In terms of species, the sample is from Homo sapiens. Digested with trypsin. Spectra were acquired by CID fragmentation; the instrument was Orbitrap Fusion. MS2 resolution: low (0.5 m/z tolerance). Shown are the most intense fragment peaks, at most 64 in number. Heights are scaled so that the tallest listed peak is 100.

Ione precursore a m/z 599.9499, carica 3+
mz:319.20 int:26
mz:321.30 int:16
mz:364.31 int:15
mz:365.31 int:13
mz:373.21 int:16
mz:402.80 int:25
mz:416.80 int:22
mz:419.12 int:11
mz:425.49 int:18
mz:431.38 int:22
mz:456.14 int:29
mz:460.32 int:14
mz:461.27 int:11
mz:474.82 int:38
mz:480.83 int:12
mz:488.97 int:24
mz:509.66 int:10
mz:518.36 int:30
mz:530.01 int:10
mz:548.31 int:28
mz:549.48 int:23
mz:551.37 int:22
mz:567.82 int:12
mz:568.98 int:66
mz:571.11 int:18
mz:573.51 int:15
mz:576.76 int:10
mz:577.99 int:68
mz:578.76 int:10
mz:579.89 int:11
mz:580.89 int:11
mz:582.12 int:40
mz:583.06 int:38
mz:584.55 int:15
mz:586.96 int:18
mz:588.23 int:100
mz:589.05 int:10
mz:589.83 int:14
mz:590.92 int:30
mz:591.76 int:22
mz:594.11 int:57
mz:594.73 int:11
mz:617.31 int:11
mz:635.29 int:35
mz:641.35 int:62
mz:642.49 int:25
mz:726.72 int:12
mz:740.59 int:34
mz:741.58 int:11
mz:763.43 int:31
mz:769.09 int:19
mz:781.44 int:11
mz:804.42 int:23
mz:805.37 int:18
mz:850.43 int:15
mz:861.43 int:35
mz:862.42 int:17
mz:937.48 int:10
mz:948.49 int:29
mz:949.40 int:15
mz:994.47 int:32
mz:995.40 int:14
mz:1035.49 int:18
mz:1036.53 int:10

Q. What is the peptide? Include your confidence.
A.
1. (tmt)-SSGSSQSSGYGQHGSR	0.99

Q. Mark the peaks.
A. 319.20 (y(3)) | 321.30 (y(6)^2+) | 431.38 (y(8)^2+) | 456.14 (y(4)) | 474.82 (y(9)^2+) | 518.36 (y(10)^2+) | 548.31 (b(4)) | 582.12 (y(11)^2+) | 594.11 (parent-H2O^3+) | 635.29 (b(5)) | 641.35 (y(6)) | 642.49 (y(6) isotope) | 740.59 (b(13)^2+) | 763.43 (b(6)) | 769.09 (b(14)^2+) | 804.42 (y(7)) | 850.43 (b(7)) | 861.43 (y(8)) | 862.42 (y(8) isotope) | 937.48 (b(8)) | 948.49 (y(9)) | 949.40 (y(9) isotope) | 994.47 (b(9)) | 995.40 (b(9) isotope) | 1035.49 (y(10)) | 1036.53 (y(10) isotope)

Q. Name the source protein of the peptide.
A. Filaggrin-2 (FLG2, Q5D862), residues 622 to 637.

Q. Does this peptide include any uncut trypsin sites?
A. Count: 0.